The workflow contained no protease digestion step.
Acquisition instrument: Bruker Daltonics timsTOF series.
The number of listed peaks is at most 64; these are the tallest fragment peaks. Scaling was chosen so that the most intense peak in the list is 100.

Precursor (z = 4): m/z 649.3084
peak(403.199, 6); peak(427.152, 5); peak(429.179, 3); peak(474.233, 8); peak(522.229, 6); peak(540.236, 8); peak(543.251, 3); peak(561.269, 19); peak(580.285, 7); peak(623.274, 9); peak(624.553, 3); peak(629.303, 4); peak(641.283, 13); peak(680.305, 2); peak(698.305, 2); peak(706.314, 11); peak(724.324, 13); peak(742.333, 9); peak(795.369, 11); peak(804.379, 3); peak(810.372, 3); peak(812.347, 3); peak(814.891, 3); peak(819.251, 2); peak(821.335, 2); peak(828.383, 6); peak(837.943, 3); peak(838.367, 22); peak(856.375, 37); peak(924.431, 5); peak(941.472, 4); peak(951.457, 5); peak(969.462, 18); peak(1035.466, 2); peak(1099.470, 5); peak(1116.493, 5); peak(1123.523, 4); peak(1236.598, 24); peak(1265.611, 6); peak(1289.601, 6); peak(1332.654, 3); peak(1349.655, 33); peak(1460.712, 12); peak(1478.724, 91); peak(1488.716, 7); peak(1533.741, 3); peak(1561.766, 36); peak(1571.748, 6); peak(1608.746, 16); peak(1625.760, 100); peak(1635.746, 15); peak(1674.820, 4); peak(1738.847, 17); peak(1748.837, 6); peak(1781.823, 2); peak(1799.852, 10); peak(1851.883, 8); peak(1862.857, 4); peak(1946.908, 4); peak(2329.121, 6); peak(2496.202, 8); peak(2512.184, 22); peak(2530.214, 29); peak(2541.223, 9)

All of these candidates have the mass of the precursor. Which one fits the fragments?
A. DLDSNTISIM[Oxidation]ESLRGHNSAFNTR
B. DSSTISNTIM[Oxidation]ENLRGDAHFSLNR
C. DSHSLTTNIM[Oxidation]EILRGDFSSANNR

Option C: DSHSLTTNIM[Oxidation]EILRGDFSSANNR. b and y ions matched to peaks: 4 for A, 1 for B and 20 for C.

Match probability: 99%
Annotated peaks: 403.199 is y(3), 474.233 is y(4), 561.269 is y(5), 795.369 is y(7), 1123.523 is y(10), 1236.598 is y(11), 1478.724 is y(13), 1625.760 is y(14), 1738.847 is y(15), 580.285 is y(15)+++, 427.152 is b(4), 540.236 is b(5), 641.283 is b(6), 742.333 is b(7), 856.375 is b(8), 969.462 is b(9), 1116.493 is b(10), 623.274 is b(11)++, 1799.852 is b(16), 1946.908 is b(17), 543.251 is y(5)-H2O, 1332.654 is y(12)-NH3, 1460.712 is y(13)-H2O, 1561.766 is y(14)-CH4SO, 1608.746 is y(14)-NH3, 804.379 is y(14)-H2O++, 522.229 is b(5)-H2O, 724.324 is b(7)-H2O, 838.367 is b(8)-H2O, 951.457 is b(9)-H2O, 1099.470 is b(10)-NH3, 1781.823 is b(16)-H2O, 828.383 is a(8), 941.472 is a(9)